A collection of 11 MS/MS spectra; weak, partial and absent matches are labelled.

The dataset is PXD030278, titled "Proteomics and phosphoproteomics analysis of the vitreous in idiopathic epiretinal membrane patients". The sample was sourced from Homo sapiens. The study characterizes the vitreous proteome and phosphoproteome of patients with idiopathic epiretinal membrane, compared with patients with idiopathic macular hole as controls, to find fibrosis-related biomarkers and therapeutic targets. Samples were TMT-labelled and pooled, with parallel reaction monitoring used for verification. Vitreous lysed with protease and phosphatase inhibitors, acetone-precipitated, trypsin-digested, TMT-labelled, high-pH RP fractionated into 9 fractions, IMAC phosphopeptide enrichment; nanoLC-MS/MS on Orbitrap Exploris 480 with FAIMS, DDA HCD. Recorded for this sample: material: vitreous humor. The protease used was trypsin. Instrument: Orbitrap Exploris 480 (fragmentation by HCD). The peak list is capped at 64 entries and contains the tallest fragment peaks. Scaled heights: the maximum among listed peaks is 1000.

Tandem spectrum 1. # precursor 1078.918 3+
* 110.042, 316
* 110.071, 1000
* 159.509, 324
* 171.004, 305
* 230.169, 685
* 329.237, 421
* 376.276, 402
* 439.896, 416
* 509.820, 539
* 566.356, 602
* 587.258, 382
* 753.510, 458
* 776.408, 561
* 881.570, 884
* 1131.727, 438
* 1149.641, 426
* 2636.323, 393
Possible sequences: {"[TMT6plex]-VPTLLQHLASM[Oxidation]DFSTVVSEEDLVTK[TMT6plex] isolated at M+1": "90%"}
Peak identities: imm. H (110.071) | b6 (881.570) | b8^2+ (566.356) | b7^2+ (509.820) | b5 (753.510) | b8 (1131.727) | y8 (1149.641) | b1 (329.237) | y1 (376.276)

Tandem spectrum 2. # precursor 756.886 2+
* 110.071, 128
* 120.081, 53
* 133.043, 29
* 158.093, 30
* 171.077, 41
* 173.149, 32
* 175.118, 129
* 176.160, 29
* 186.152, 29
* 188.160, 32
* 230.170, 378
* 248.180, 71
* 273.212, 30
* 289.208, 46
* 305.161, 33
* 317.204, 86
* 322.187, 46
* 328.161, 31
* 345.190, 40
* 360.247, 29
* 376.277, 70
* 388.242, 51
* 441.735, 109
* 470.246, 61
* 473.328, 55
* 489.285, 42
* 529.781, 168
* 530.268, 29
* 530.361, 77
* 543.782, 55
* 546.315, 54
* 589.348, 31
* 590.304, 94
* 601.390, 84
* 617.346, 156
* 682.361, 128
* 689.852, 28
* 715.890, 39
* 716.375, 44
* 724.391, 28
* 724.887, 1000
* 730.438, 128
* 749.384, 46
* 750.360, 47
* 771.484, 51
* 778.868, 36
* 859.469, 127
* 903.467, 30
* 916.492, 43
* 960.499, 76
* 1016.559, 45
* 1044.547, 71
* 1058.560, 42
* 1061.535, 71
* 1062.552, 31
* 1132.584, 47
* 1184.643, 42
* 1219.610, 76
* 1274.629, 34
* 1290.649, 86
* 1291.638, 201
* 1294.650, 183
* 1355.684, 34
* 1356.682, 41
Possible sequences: {"[TMT6plex]-SATGALEGQM[Oxidation]FR": "99%"}
Peak identities: precursor-CH4SO^2+ (724.887) | whole tag (230.170) | b5 (617.346) | y1 (175.118) | b6 (730.438) | b7 (859.469) | y5-CH4SO (590.304) | b1 (317.204) | b9 (1044.547) | y10-CH4SO (1061.535) | b4 (546.315) | imm. F (120.081) | b2 (388.242) | a1 (289.208) | y2 (322.187) | a9 (1016.559) | b8 (916.492) | b3 (489.285) | y2-NH3 (305.161) | a5 (589.348) | y8-CH4SO (903.467) | y1-NH3 (158.093) | a2 (360.247)

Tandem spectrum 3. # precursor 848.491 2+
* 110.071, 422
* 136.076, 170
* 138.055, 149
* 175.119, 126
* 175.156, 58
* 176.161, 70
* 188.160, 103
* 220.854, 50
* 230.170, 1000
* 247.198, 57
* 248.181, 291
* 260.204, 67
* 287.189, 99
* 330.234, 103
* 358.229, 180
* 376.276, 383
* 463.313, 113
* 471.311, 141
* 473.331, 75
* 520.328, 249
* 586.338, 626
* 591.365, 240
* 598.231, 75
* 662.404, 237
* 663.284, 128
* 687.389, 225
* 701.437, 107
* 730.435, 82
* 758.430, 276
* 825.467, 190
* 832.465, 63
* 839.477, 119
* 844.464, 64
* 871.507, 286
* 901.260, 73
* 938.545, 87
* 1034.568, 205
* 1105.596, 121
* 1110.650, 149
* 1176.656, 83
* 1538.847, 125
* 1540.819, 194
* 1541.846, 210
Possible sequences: {"[TMT6plex]-GALDTALYAAGSK[TMT6plex]": "99%"}
Peak identities: whole tag (230.170) | b4 (586.338) | y1 (376.276) | b7 (871.507) | b6 (758.430) | y3 (520.328) | y4 (591.365) | y5 (662.404) | b5 (687.389) | b8 (1034.568) | y6 (825.467) | b2 (358.229) | imm. Y (136.076) | y9 (1110.650) | b3 (471.311) | b9 (1105.596) | precursor-H2O^2+ (839.477) | y2 (463.313) | a2 (330.234) | b1 (287.189) | y7 (938.545) | b10 (1176.656)

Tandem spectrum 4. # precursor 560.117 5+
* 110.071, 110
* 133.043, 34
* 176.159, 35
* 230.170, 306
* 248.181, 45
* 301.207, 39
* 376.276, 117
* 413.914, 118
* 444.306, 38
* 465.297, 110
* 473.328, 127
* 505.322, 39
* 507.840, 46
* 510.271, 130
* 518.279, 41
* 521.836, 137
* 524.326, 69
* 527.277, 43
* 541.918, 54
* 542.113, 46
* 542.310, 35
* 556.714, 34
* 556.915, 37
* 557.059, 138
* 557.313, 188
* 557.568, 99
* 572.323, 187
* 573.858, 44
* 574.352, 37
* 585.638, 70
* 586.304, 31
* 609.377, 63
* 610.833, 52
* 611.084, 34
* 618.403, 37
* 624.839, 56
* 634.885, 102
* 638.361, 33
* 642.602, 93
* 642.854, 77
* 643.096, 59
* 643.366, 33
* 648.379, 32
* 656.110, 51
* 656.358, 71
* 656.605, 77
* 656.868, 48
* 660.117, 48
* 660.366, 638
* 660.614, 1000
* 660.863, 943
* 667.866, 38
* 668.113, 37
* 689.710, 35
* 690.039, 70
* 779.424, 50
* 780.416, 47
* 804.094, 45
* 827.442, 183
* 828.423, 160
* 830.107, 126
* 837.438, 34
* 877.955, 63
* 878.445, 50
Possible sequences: {"[TMT6plex]-AVGDK[TMT6plex]LPEC[Carbamidomethyl]EAVC[Carbamidomethyl]GK[TMT6plex]PK[TMT6plex] with a sodium ion in place of a proton (+21.982 Da) (unlocalised)": "90%"}
Peak identities: whole tag (230.170) | b4 (572.323) | b6^2+ (521.836) | y9^3+ (510.271) | y2 (473.328) | y1 (376.276) | b5^2+ (465.297) | b8^2+ (634.885) | y11^3+ (585.638) | y5^2+ (524.326) | y11^2+ (877.955) | y7^2+ (609.377) | y6^2+ (573.858) | b1 (301.207) | y4^2+ (444.306) | precursor-NH3^5+ M+1 (556.915) | imm. C(cam) (133.043) | precursor-NH3^5+ (556.714)

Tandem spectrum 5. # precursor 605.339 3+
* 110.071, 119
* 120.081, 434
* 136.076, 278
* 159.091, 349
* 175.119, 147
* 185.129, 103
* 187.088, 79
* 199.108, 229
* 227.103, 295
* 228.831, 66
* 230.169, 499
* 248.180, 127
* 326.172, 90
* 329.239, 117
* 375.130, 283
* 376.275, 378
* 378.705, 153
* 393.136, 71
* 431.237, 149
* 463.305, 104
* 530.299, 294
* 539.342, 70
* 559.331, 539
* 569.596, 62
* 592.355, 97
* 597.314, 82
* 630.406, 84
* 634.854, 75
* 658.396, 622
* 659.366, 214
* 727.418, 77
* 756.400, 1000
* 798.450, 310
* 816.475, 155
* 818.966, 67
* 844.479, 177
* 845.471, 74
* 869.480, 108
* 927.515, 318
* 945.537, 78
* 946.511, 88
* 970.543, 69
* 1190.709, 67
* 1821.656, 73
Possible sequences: {"[TMT6plex]-VTEVWTLPQ[Deamidated]VAGQR": "98%"}
Peak identities: y7 (756.400) | b4 (658.396) | b3 (559.331) | whole tag (230.169) | imm. W (159.091) | b6-H2O (927.515) | internal PQ[Deamidated] (227.103) | y5 (530.299) | internal PQ[Deamidated]-CO (199.108) | b5 (844.479) | y7^2+ (378.705) | y4 (431.237) | y1 (175.119) | b1 (329.239) | y8 (869.480) | internal PQ[Deamidated]V (326.172) | a4 (630.406) | b6 (945.537) | y9 (970.543)

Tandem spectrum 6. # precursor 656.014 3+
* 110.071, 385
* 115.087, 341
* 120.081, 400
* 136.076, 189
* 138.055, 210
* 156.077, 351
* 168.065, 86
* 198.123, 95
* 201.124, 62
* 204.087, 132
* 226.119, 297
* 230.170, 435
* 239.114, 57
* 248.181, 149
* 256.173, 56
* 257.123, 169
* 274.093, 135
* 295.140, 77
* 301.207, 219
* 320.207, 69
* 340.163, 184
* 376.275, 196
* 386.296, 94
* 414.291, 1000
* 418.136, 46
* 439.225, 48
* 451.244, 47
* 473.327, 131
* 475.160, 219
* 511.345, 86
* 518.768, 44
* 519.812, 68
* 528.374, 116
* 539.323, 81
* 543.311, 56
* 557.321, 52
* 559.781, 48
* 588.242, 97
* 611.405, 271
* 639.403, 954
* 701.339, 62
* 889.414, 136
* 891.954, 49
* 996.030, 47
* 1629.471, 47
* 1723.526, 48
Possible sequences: {"[TMT6plex]-ALPQPQN[Deamidated]VTSLLGC[Carbamidomethyl]TH": "55%", "[TMT6plex]-ALPQPQ[Deamidated]NVTSLLGC[Carbamidomethyl]TH": "5%"}
Peak identities, assuming the first: b2 (414.291) | b4 (639.403) | whole tag (230.170) | imm. H (110.071) | y1 (156.077) | internal PQ (226.119) | a4 (611.405) | b1 (301.207) | y2 (257.123) | internal PQ-CO (198.123) | a2 (386.296) | b3 (511.345) | internal VT (201.124) | y2-H2O (239.114)

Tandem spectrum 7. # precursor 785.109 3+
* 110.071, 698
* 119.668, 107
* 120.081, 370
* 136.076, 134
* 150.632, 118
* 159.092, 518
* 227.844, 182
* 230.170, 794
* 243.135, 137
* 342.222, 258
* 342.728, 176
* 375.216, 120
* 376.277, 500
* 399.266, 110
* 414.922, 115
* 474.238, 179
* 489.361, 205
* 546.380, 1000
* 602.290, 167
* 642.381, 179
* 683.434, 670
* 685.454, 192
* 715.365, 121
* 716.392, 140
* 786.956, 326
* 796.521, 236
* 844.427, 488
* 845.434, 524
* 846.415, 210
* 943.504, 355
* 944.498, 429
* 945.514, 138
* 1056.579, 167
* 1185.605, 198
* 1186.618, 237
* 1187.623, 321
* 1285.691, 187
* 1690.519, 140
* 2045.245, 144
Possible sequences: {"[TMT6plex]-EN[Deamidated]QLEVLEVSWLHGLK[TMT6plex]": "98%"}
Peak identities: y3 (546.380) | whole tag (230.170) | imm. H (110.071) | y4 (683.434) | b5 M+1 (845.434) | imm. W (159.092) | y1 (376.277) | b5 (844.427) | b6 (943.504) | b8 M+2 (1187.623) | y4^2+ (342.222) | b8 M+1 (1186.618) | y5 (796.521) | y2 (489.361) | b8 (1185.605) | b2 (474.238) | b7 (1056.579) | b3 (602.290) | internal LE (243.135)

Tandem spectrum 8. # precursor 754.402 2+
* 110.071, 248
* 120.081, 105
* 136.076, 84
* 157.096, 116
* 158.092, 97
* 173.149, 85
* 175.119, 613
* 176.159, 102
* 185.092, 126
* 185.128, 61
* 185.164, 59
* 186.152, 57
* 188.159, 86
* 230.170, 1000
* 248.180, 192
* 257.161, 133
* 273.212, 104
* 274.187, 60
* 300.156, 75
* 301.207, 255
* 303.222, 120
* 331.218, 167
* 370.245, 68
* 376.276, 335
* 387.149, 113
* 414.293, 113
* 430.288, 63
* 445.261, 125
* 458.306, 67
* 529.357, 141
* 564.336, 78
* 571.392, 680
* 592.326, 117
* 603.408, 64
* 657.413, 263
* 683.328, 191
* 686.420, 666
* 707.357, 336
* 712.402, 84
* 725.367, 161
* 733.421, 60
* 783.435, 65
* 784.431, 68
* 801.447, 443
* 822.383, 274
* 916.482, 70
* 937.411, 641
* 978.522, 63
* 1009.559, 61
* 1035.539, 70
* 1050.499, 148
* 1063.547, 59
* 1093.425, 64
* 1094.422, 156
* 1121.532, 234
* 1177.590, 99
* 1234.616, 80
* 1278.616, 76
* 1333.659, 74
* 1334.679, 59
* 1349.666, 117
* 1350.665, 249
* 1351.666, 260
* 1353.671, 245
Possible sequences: {"[TMT6plex]-TNFDN[Deamidated]DIALVR": "99%"}
Peak identities: whole tag (230.170) | y5 (571.392) | y6 (686.420) | b6 (937.411) | y1 (175.119) | y7 (801.447) | b4 (707.357) | b5 (822.383) | b8 (1121.532) | b1 (331.218) | b7 (1050.499) | y2-NH3 (257.161) | b2 (445.261) | a1 (303.222) | b3 (592.326) | imm. F (120.081) | y10 (1177.590) | y1-NH3 (158.092) | b9 (1234.616) | a3 (564.336) | internal DIA (300.156) | y8 (916.482) | y3-NH3 (370.245) | y4 (458.306) | y7-H2O (783.435) | internal IA (185.128) | y2 (274.187) | y9 (1063.547)

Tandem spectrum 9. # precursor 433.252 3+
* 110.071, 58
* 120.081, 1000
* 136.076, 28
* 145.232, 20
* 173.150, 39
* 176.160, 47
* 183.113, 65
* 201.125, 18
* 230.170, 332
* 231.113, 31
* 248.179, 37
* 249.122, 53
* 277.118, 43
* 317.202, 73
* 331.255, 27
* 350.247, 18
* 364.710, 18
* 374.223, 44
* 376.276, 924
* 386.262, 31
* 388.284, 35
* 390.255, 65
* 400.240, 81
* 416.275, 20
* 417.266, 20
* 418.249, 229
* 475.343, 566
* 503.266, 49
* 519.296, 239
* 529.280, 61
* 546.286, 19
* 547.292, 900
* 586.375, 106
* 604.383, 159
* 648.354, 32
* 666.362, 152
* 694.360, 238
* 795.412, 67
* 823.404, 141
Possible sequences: {"[TMT6plex]-STEFEVK[TMT6plex]": "99%"}
Peak identities: imm. F (120.081) | y1 (376.276) | b3 (547.292) | y2 (475.343) | whole tag (230.170) | a3 (519.296) | b4 (694.360) | b2 (418.249) | y3 (604.383) | a4 (666.362) | b5 (823.404) | y3-H2O (586.375) | b2-H2O (400.240) | b1 (317.202) | a5 (795.412) | a2 (390.255) | b3-H2O (529.280) | internal EF-CO (249.122) | internal EF (277.118)

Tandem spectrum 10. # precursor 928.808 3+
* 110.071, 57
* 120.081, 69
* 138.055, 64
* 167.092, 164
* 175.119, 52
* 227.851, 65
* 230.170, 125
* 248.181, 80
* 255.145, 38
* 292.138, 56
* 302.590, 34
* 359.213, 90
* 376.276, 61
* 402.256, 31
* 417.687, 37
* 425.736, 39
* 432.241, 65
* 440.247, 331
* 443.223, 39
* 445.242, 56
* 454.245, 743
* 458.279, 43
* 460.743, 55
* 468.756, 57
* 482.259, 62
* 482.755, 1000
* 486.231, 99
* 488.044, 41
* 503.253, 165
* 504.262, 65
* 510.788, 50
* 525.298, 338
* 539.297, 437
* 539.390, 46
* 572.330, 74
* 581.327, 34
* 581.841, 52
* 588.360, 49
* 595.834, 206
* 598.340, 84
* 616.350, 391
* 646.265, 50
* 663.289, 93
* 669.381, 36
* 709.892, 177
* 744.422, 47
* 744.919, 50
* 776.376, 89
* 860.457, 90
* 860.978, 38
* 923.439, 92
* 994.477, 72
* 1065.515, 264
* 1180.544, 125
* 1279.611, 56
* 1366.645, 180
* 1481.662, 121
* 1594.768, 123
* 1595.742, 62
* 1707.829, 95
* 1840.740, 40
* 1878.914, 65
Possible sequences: {"[TMT6plex]-EVGTPH[Carbamidomethyl]GIILDSVDAAFIC[Carbamidomethyl]PGSSR": "70%"}
Peak identities: b7^2+ (482.755) | b6^2+ (454.245) | b8^2+ (539.297) | b4 (616.350) | y10 (1065.515) | b9^2+ (595.834) | y13 (1366.645) | b11^2+ (709.892) | y5 (503.253) | y11 (1180.544) | whole tag (230.170) | y15 (1594.768) | y14 (1481.662) | y5-NH3 (486.231) | y16 (1707.829) | y6 (663.289) | y8 (923.439) | b14^2+ (860.457) | b1 (359.213) | y7 (776.376) | b4-H2O (598.340) | y9 (994.477) | imm. F (120.081) | imm. H (110.071) | b6-H2O^2+ (445.242) | y12 (1279.611) | internal PH[Carbamidomethyl] (292.138) | y1 (175.119) | y6-NH3 (646.265) | b2 (458.279)

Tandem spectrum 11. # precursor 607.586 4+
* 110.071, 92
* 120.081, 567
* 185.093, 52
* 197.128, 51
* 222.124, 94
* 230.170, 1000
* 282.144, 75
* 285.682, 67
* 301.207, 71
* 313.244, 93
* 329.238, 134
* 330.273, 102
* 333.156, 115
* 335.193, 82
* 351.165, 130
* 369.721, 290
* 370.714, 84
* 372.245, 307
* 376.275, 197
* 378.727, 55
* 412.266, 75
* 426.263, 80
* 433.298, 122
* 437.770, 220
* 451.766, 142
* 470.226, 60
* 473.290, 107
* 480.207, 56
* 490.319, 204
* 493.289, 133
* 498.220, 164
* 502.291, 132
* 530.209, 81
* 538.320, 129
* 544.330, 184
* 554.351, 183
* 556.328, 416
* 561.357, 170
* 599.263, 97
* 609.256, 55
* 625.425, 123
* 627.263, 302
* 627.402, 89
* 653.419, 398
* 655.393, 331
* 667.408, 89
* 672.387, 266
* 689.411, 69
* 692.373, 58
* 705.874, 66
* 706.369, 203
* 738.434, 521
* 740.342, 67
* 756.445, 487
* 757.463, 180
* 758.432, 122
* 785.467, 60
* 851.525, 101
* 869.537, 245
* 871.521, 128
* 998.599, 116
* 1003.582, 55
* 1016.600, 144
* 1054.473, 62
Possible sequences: {"[TMT6plex]-AAPSVTLFPPSSEELQ[Ammonia-loss]ANK[TMT6plex]": "55%"}
Peak identities: whole tag (230.170) | imm. F (120.081) | b6-H2O (738.434) | b6 (756.445) | b4 (556.328) | b5 (655.393) | b2 (372.245) | internal PPSSEE (627.263) | y4 (672.387) | b7 (869.537) | y2 (490.319) | y11^2+ (706.369) | y1 (376.275) | y3-NH3 (544.330) | y3 (561.357) | internal PPSSE (498.220) | b8 (1016.600) | b4-H2O (538.320) | y2-NH3 (473.290) | b7-H2O (851.525) | a5 (627.402) | internal PSSEE (530.209) | internal PPS (282.144) | b1 (301.207) | y5 (785.467) | internal PS (185.093)